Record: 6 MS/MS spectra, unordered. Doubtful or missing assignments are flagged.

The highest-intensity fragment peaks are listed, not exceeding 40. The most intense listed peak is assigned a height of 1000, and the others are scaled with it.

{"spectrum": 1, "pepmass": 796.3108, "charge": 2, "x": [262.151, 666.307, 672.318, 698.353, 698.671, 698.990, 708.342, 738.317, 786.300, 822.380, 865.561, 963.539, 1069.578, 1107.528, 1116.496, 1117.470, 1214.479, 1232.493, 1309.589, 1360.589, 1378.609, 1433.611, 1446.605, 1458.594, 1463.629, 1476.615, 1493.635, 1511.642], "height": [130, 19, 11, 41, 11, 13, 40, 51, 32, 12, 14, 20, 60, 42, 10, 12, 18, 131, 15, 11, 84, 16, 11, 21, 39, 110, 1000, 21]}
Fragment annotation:
262.151: y2
708.342: y6
822.380: y7
1107.528: y9
1309.589: y11
1378.609: y12-H3PO4
786.300: b7-H3PO4
1117.470: b10-H3PO4
1232.493: b11-H3PO4
Rank 1: DS(+79.97)SDRENPPHDSR
Reliability: 85%
Could also be: DSS(+79.97)DRENPPHDSR (15%)
Same sequence; the site is what is uncertain.
Bonds covered: 5 of 12

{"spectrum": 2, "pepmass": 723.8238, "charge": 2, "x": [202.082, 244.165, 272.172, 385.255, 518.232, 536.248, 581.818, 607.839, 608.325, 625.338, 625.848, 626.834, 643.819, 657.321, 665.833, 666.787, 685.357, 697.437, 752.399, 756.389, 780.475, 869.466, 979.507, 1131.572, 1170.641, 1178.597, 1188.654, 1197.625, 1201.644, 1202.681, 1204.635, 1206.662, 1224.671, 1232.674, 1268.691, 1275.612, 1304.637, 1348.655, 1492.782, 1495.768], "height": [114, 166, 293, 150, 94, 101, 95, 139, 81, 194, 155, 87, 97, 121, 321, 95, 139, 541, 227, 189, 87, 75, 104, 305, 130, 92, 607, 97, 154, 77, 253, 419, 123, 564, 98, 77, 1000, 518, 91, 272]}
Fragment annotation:
272.172: y2
385.255: y3
697.437: y6
979.507: y8
1178.597: y10
780.475: y7-H3PO4
Rank 1: TS(+79.97)AQTT(+79.97)PSKIPR
Reliability: 45%
Could also be: T(+79.97)SAQTT(+79.97)PSKIPR (35%)
Same sequence; the site is what is uncertain.

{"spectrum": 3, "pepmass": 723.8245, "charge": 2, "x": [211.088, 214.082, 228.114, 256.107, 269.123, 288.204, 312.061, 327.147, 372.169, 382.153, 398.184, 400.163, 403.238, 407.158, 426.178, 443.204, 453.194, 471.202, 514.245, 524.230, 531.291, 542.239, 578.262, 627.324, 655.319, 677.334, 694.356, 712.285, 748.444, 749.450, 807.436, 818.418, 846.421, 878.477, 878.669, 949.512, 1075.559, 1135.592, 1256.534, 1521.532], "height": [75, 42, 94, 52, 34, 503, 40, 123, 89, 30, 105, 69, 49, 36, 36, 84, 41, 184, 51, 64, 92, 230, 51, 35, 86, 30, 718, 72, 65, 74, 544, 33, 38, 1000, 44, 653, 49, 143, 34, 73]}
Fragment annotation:
288.204: y2
531.291: y4
694.356: y5
807.436: y6
878.477: y7
949.512: y8
1135.592: y9
312.061: b3
677.334: y5-NH3
214.082: b3-H3PO4
400.163: b4-H3PO4
471.202: b5-H3PO4
542.239: b6-H3PO4
655.319: b7-H3PO4
407.158: YQD internal
Rank 1: S(+79.97)GSWAAIYQDIR
Reliability: 60%
Could also be: SGS(+79.97)WAAIYQDIR (40%)
Same sequence; the site is what is uncertain.

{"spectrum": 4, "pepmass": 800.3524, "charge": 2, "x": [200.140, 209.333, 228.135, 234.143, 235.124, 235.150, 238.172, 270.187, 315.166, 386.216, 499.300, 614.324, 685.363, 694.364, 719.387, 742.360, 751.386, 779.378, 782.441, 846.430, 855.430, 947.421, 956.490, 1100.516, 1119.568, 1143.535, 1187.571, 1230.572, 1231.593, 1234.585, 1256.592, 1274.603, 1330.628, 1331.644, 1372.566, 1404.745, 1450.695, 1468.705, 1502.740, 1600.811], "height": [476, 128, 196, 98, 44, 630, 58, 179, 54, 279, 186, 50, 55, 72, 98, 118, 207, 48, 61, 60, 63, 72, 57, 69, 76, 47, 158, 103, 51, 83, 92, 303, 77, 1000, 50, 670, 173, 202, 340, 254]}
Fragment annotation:
386.216: y3
499.300: y4
614.324: y5
685.363: y6
1372.566: y13
228.135: b2
315.166: b3
855.430: y8-H3PO4
956.490: y9-H3PO4
1100.516: y11-H3PO4
1187.571: y12-H3PO4
1274.603: y13-H3PO4
200.140: a2
Rank 1: NISSGSTTS(+79.97)ADLPNR
Reliability: 45%
Could also be: NISSGSTT(+79.97)SADLPNR (45%); NISSGST(+79.97)TSADLPNR (5%)
Same sequence; the site is what is uncertain.

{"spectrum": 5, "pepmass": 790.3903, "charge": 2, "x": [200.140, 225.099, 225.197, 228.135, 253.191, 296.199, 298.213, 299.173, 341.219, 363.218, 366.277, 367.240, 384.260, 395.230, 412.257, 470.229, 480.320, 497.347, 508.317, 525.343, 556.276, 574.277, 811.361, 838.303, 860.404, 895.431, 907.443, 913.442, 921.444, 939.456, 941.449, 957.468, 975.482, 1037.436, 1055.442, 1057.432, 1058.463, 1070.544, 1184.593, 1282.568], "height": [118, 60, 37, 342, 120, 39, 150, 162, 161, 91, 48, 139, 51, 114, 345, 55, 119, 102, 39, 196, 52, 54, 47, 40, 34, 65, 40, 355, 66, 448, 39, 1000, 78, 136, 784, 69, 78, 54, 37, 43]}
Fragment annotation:
1055.442: y10
1282.568: y12
298.213: b3
412.257: b4
525.343: b5
200.140: y2-H2O
860.404: y9-H3PO4
957.468: y10-H3PO4
1037.436: y10-H2O
1070.544: y11-H3PO4
1184.593: y12-H3PO4
395.230: b4-NH3
508.317: b5-NH3
384.260: a4
497.347: a5
228.135: LN internal
341.219: LLN internal
Rank 1: ALLNLPGTQTS(+79.97)GEAK
Reliability: 55%
Could also be: ALLNLPGTQT(+79.97)SGEAK (30%)
Same sequence; the site is what is uncertain.

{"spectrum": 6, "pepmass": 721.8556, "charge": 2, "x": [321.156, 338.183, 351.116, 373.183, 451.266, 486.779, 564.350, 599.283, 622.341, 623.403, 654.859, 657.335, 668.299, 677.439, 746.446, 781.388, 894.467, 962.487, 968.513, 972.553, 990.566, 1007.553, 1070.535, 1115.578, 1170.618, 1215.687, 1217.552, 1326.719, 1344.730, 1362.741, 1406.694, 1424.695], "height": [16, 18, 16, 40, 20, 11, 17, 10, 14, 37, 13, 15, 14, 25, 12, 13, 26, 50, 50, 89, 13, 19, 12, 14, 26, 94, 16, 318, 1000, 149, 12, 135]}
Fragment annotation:
338.183: y2
451.266: y3
564.350: y4
677.439: y5
1070.535: y8
657.335: y10^2+
373.183: b3
599.283: b5
321.156: y2-NH3
972.553: y8-H3PO4
486.779: y8-H3PO4^2+
1215.687: y10-H3PO4
668.299: b6-H3PO4
781.388: b7-H3PO4
894.467: b8-H3PO4
1007.553: b9-H3PO4
1170.618: b10-H3PO4
Rank 1: ESRPES(+79.97)IIIYR
Reliability: 99%
Bonds covered: 7 of 10

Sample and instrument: Taxonomy: Homo sapiens. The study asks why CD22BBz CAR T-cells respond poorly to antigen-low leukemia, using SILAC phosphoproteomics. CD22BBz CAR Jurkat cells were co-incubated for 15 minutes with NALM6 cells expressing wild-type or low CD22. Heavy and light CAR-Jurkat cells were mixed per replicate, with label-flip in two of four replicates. Proteolysis was carried out with trypsin. Source instrument: Q Exactive HF-X. Fragment peaks have been charge-reduced to 1+ wherever their charge could be determined.